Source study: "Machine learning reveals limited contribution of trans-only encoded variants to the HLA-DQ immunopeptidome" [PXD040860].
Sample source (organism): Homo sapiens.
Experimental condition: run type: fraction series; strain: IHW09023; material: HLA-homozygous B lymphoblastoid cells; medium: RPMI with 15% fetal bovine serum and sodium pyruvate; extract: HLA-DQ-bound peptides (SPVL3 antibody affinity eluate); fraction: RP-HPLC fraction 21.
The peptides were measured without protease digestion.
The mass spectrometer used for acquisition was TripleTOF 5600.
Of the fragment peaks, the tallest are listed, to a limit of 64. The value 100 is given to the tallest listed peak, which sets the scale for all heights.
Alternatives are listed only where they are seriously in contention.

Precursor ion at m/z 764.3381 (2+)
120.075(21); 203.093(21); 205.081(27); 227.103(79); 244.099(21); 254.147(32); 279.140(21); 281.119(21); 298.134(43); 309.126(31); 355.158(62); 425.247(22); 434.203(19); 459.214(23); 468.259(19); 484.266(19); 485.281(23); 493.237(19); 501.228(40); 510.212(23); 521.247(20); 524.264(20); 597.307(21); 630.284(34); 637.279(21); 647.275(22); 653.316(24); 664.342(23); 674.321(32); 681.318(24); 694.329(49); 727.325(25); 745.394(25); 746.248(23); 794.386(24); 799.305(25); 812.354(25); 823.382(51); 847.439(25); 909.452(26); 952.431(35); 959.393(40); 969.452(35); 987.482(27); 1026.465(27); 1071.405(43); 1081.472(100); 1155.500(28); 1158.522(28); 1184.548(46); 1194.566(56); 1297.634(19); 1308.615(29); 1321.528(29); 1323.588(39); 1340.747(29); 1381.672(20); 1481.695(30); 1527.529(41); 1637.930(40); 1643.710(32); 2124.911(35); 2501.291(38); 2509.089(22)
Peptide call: GPAEPELEEELEAD [99%]
PTMs: none
Theoretical neutral mass: 1526.6624 Da
Precursor mass error: -0.5 ppm
Explained intensity: 23%
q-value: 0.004
Taxon: Homo sapiens
Peak annotations:
- y2, 205.08
- b4, 355.16
- b5-H2O, 434.20
- b7, 694.33
- b8, 823.38
- b9, 952.43
- b10, 1081.47
- y10-H2O, 1155.50
- b11, 1194.57
- b12, 1323.59